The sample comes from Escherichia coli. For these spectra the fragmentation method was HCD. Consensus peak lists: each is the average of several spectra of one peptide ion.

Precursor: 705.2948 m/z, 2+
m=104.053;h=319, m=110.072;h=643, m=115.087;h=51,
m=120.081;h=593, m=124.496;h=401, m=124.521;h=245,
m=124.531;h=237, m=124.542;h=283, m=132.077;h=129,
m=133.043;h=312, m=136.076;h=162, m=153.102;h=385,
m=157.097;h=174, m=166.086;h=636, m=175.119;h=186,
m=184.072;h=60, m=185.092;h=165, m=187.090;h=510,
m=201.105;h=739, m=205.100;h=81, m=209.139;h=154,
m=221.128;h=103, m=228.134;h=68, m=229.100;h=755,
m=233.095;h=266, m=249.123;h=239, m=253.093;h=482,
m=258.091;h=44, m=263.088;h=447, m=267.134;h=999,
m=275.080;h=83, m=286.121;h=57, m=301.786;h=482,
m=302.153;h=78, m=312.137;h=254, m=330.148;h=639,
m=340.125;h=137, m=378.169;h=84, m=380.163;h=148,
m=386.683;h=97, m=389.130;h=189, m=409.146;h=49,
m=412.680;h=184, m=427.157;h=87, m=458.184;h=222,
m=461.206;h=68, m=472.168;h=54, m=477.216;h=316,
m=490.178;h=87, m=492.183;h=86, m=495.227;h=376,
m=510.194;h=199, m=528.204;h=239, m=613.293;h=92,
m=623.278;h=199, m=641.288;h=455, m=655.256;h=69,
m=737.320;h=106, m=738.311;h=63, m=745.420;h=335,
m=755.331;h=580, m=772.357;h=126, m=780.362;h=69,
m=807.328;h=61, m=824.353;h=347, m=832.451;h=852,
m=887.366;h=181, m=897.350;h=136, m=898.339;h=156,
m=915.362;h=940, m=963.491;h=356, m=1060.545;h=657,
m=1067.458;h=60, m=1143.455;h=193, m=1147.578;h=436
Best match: HDSSTLNC[Carbamidomethyl]PMTF - near certain, 99%
Modifications: carbamidomethylation on C8
Backbone bonds with an ion: 9 of 11
Protein: S-formylglutathione hydrolase YeiG (yeiG, P33018)
Position in protein: 19-30
Order taken from the database: H1-D2, P9-M10
Ion assignments:
- imm(M), 104.053
- imm(H), 110.072
- imm(F), 120.081
- imm(C(cam)), 133.043
- y1, 166.086
- int(PM-CO), 201.105
- int(MT-CO), 205.100
- int(LN), 228.134
- int(PM), 229.100
- int(MT), 233.095
- y2-H2O, 249.123
- b2, 253.093
- int(C[Carbamidomethyl]P), 258.091
- y2, 267.134
- int(NC[Carbamidomethyl]), 275.080
- int(PMT-H2O), 312.137
- int(PMT), 330.148
- b3, 340.125
- b7²⁺, 378.169
- y3-H2O, 380.163
- int(C[Carbamidomethyl]PM), 389.130
- b4-H2O, 409.146
- b4, 427.157
- b8²⁺, 458.184
- y4-H2O, 477.216
- int(C[Carbamidomethyl]PMT), 490.178
- y4, 495.227
- b5-H2O, 510.194
- b5, 528.204
- a6, 613.293
- b6-H2O, 623.278
- b6, 641.288
- y5, 655.256
- b7-H2O, 737.320
- b7-NH3, 738.311
- b7, 755.331
- a8, 887.366
- b8-H2O, 897.350
- b8-NH3, 898.339
- b8, 915.362
- b10, 1143.455